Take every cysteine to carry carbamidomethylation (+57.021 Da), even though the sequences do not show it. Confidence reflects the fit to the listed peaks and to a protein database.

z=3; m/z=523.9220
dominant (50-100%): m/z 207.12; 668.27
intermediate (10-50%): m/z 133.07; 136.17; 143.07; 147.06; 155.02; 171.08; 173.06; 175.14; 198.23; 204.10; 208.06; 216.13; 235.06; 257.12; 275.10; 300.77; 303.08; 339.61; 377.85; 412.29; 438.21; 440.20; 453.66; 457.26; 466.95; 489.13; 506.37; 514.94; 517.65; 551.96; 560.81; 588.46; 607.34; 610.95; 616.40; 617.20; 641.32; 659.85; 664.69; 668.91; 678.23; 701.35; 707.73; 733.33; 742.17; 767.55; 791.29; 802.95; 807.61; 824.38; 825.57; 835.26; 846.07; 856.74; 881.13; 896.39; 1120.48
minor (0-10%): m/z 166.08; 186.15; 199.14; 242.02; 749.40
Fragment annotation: y(1) 175.14, a(2) 207.12, b(2) 235.06, y(2) 303.08, y(3) 440.20, y(7)++ 453.66, b(9)-H2O++ 506.37, y(9)++ 560.81, y(11)++ 668.27, y(5) 678.23, y(12)++ 742.17, y(6) 791.29, y(9) 1120.48
Ranked matches:
#1 SFSQNTNLHTHQR: 99%
Formula: C65H100N24O22 | Mass error: -0.1 ppm | Share of listed intensity explained: 28% | Bonds covered: 9 of 12 | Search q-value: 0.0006 | Source protein: Zinc finger protein 75A (ZNF75A, Q96N20) | Position in protein: 225-237 | Neutral mass: 1568.744 Da | Order not fixed by the main ion series: S3-Q4, N5-T6, H9-T10

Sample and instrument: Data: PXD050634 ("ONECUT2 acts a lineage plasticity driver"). The sample under study is from Homo sapiens. Enzyme used for proteolysis: trypsin. The mass spectrometer used for acquisition was Orbitrap Fusion Lumos. Fragment m/z values are accurate only to about 0.5.